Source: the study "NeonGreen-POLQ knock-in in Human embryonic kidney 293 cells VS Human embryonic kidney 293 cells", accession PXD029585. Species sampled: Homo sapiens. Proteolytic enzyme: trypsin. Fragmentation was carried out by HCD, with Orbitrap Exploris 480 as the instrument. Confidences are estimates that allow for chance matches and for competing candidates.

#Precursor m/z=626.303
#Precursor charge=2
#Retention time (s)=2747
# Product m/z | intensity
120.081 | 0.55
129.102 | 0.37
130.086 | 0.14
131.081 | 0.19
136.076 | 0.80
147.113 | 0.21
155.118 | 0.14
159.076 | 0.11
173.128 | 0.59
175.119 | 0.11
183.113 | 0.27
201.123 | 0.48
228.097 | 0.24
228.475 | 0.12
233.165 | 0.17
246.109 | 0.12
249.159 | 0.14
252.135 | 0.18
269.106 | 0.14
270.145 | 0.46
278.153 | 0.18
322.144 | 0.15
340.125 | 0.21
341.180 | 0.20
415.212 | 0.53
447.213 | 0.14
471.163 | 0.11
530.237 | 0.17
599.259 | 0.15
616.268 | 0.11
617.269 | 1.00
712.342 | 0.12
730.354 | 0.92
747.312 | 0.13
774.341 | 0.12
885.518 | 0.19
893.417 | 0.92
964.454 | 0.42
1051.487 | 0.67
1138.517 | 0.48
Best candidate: LSSAYISDHMK
Est. probability: 0.99
Alternative assignments: n/a
Chemical formula: C54H86N14O18S | Cleavages seen: 10 of 10 | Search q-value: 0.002 | From protein: Myc-associated zinc finger protein (MAZ, P56270) | Position in protein: 401-411 | Protein's organism: Homo sapiens | Measured neutral mass: 1250.591 Da | Peptide ends: one end was not made by the enzyme
Annotation: 129.10 is y1-H2O; 130.09 is y1-NH3; 131.08 is int(SA-CO); 136.08 is Y immonium; 147.11 is y1; 159.08 is int(SA); 173.13 is a2; 183.11 is b2-H2O; 201.12 is b2; 228.10 is int(SSA-H2O); 246.11 is int(SSA); 269.11 is int(HM); 270.15 is b3-H2O; 278.15 is y2; 340.13 is int(SDH); 341.18 is b4-H2O; 415.21 is y3; 447.21 is y7 2+; 471.16 is int(SDHM); 530.24 is y4; 599.26 is y5-H2O; 617.27 is y5; 712.34 is y6-H2O; 730.35 is y6; 893.42 is y7; 964.45 is y8; 1051.49 is y9; 1138.52 is y10